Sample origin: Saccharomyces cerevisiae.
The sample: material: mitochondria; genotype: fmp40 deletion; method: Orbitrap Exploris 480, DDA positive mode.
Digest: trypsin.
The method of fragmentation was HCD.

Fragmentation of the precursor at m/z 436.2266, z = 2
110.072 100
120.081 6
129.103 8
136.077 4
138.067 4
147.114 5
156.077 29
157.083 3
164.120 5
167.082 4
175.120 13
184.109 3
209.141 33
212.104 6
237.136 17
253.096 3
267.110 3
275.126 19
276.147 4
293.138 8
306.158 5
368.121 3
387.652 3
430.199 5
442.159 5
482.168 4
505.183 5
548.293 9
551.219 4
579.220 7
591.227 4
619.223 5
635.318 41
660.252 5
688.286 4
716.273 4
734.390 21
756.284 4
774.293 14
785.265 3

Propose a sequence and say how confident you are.
HVSPFER
P(correct): 95%

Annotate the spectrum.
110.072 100 H immonium
120.081 6 F immonium
129.103 8 ?
136.077 4 ?
138.067 4 ?
147.114 5 ?
156.077 29 ?
157.083 3 ?
164.120 5 ?
167.082 4 ?
175.120 13 y1
184.109 3 ?
209.141 33 a2
212.104 6 ?
237.136 17 b2
253.096 3 ?
267.110 3 ?
275.126 19 ?
276.147 4 ?
293.138 8 ?
306.158 5 b3-H2O
368.121 3 ?
387.652 3 ?
430.199 5 ?
442.159 5 ?
482.168 4 ?
505.183 5 ?
548.293 9 ?
551.219 4 ?
579.220 7 ?
591.227 4 ?
619.223 5 ?
635.318 41 y5
660.252 5 ?
688.286 4 ?
716.273 4 ?
734.390 21 y6
756.284 4 ?
774.293 14 ?
785.265 3 ?

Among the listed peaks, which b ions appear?
b2.

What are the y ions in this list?
y1, y5 and y6.

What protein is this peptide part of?
Meiotic sister-chromatid recombination protein 6, mitochondrial (MSC6, Q08818), residues 50 to 56.